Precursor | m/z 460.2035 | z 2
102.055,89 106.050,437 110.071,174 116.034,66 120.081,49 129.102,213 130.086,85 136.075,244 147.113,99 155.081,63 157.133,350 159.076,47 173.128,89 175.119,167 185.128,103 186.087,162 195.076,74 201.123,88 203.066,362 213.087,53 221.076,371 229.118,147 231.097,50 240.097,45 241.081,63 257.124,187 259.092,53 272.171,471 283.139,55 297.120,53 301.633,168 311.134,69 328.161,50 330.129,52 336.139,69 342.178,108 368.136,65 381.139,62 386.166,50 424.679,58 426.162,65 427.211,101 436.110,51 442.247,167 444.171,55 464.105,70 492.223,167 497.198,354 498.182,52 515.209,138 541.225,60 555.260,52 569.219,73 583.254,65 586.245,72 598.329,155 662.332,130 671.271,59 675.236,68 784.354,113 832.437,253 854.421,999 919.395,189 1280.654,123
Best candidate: EEANAALDS
Match probability: 99%
PTMs: none | Elemental formula: C36H58N10O18 | Mass error: -0.7 ppm | Bond coverage: 7 of 8 | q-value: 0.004 | Peptide ends: one end was not made by the enzyme | Order not shown by the fragments: none
Assignments: {"102.055": "a1+", "106.050": "y1+", "203.066": "y2-H2O+", "221.076": "y2+", "231.097": "a2+", "241.081": "b2-H2O+", "257.124": "internal ANA", "259.092": "b2+", "328.161": "internal ANAA", "330.129": "b3+", "386.166": "internal EANA", "426.162": "b4-H2O+", "444.171": "b4+", "497.198": "b5-H2O+", "498.182": "b5-NH3+", "515.209": "b5+", "569.219": "b6-NH3+", "586.245": "b6+", "919.395": "parent+"}

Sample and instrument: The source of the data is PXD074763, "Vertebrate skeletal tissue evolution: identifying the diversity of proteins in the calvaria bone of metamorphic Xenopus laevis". In terms of species, the sample is from Xenopus laevis. Experimental condition: material: calvaria bone (frontoparietal); time: stage NF60 (metamorphic tadpole). Proteins were digested with trypsin. Measurements were performed with Q Exactive HF-X as the instrument. Fragment peaks have been charge-reduced to 1+ wherever their charge could be determined.